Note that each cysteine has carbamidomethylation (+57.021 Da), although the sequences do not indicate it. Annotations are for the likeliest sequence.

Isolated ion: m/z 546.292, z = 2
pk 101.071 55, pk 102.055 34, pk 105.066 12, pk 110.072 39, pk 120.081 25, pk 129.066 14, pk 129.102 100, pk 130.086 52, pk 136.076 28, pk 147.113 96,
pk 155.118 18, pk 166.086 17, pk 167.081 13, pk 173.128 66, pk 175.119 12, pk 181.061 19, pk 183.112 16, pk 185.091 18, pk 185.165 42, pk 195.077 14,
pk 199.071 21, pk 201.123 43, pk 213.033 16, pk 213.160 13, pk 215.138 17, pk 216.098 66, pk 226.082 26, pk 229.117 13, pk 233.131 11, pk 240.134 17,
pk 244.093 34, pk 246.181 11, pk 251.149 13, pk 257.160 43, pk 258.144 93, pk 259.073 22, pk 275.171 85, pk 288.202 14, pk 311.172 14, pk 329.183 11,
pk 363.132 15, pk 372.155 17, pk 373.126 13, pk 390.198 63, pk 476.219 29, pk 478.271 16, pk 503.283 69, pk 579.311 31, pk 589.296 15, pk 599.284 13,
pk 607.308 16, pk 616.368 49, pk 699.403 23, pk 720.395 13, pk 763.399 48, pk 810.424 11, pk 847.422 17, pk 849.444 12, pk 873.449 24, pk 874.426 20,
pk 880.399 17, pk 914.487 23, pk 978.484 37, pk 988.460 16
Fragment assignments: y1 +K 147.113, y2 +Q 275.171, y3 +D 390.198, y4 +L 503.283, y5 +I 616.368, y6 +M[Oxidation] 763.399, y8 +SQ 978.484, b2 +LS 201.123, b3 +Q 329.183, b4 +M[Oxidation] 476.219, b5 +I 589.296, y1-H2O 129.102, y1-NH3 130.086, y2-H2O 257.160, y2-NH3 258.144, y6-CH4SO 699.403, y7-H2O 873.449, y7-NH3 874.426, y8-CH4SO 914.487, b2-H2O 183.112, b3-H2O 311.172, a2 173.128, internal SQ 216.098, internal LD 229.117, internal DQ 244.093, internal SQM[Oxidation] 363.132, imm. Q 101.071
Candidate sequences:
#1 LSQM[Oxidation]ILDQK (0.99)
Modified residues: oxidation on M4
Monoisotopic mass: 1090.5692 Da
Explained intensity: 64%
Bond coverage: 8 of 8
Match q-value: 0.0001
Organism: Danio rerio
Precursor neutral mass: 1090.569 Da
Stretches of unproven order: none

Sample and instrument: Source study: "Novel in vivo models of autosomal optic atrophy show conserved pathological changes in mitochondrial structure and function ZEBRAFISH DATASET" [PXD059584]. The sample under study is from Danio rerio. The study tests how loss of Opa1, the gene behind autosomal optic atrophy, affects mitochondrial proteins in vivo, using zebrafish opa1 crispant larvae. Heads of opa1 crispant and buffer-injected control larvae at about 123 hours post fertilisation were compared by label-free proteomics. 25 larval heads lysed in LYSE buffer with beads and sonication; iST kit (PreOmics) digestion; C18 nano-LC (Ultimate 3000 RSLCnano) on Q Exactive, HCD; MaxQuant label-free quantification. Conditions of this sample: material: larval heads. Proteins were digested with trypsin. Mass spectrometer used: Q Exactive. Where isotope peaks gave a fragment's charge, it was converted to its singly charged m/z.